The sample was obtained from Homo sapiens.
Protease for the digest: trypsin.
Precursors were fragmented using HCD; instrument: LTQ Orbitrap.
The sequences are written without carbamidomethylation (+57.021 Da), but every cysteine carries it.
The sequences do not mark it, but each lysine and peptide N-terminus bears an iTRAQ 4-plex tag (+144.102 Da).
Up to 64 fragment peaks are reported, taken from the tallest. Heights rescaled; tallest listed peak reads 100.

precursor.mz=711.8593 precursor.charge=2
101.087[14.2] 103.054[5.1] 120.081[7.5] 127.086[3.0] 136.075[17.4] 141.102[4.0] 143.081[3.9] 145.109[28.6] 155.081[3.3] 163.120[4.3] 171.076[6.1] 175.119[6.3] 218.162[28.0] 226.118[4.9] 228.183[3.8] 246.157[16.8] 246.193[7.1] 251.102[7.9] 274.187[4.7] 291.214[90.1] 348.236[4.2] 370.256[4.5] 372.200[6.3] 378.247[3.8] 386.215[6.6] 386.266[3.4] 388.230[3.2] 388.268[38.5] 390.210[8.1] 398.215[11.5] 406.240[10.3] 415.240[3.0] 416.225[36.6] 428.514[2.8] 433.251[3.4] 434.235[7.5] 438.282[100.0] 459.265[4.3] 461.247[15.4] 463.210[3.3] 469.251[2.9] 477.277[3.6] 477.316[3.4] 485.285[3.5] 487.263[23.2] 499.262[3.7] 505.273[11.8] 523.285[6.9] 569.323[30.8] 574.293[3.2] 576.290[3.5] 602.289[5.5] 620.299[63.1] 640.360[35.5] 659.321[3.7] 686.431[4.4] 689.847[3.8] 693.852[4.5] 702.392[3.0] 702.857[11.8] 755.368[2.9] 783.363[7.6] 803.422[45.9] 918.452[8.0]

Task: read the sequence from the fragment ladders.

Precursor neutral mass is 1421.704 Da (m/z 711.8593, charge state 2+).

y fragments, read from the C-terminus, starting with one water and one proton (19.018):
y1 291.214: +272.196 = K(+144.10)
y2 438.282: +147.068 = F
y3 569.323: +131.041 = M
y4 640.360: +71.037 = A
y5 803.422: +163.062 = Y
y6 918.452: +115.030 = D
Final y -> MH+: 504.26 = a gap, left open

b ions: N-terminus first, starting mass one proton (1.007):
b1 246.157: +245.150 = T with the terminal +144.10
b3 434.235: +188.078 = maybe G + M, or S + T; order not shown
b4 505.273: +71.038 = A
b5 620.299: +115.026 = D
b6 783.363: +163.064 = Y

Together the steps give T(188.078 Da)ADYAMFK, with each open stretch written as its mass.

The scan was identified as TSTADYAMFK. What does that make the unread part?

- ST: calculated 188.080, observed 188.078
Peptide mass: 1421.710 Da (calculated).

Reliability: very high, 99%
Identified fragments:
ion	m/z
imm F	120.081
imm Y	136.075
intact tag	145.109
a1	218.162
b1	246.157
y1-NH3	274.187
y1	291.214
a3	406.240
b3-H2O	416.225
b3	434.235
y2	438.282
a4	477.277
b4-H2O	487.263
b4	505.273
y3	569.323
b5-H2O	602.289
b5	620.299
y4	640.360
precursor-H2O++	702.857
a6	755.368
b6	783.363
y5	803.422
y6	918.452